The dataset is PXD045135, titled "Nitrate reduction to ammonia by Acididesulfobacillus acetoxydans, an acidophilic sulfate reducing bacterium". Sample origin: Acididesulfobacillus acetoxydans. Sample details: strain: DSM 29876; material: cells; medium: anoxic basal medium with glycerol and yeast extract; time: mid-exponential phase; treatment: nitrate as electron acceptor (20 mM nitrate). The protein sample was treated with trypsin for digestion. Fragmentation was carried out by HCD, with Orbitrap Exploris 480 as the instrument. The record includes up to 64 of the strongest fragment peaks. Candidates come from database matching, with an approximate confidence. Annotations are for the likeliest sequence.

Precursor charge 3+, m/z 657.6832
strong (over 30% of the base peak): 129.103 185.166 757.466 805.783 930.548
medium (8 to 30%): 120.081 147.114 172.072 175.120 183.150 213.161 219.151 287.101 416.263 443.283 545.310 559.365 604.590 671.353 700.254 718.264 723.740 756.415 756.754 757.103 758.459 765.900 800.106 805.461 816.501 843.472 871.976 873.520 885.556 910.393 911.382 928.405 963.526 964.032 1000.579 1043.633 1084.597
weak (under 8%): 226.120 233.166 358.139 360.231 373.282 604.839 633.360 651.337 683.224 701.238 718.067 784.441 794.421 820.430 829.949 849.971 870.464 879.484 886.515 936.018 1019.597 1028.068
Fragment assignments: y1-H2O = 129.10; y1 = 147.11; b2 = 172.07; b3 = 287.10; b4 = 358.14; y3 = 373.28; y4 = 559.37; b8-H2O = 700.25; b8-NH3 = 701.24; b8 = 718.26; y7 = 816.50; y8 = 873.52; b10-H2O = 910.39; b10-NH3 = 911.38; b10 = 928.41; y9 = 930.55; y10 = 1043.63
Likeliest peptide: GNDATDSGPIIGGGSLWILK - 0.99
Mods: none | Calculated monoisotopic mass: 1970.0109 Da | Error: +8.5 ppm | Share of listed intensity explained: 31% | Cleavages seen: 11 of 19 | Protein: Bacterial extracellular solute-binding protein (DEACI_1310, A0A8S0XVX2) | Precursor neutral mass: 1970.028 Da | Residues whose order the peaks leave open: G1-N2, T5-G8, P9-I10, G14-L16
Looks chimeric with: VIFVNKLDRENANLDKVLEQLR (4+), giving y1 = 175.12; b2 = 213.16; b3 = 360.23; y3 = 416.26; y4 = 545.31; y6 = 757.47; y7 = 885.56; y8 = 1000.58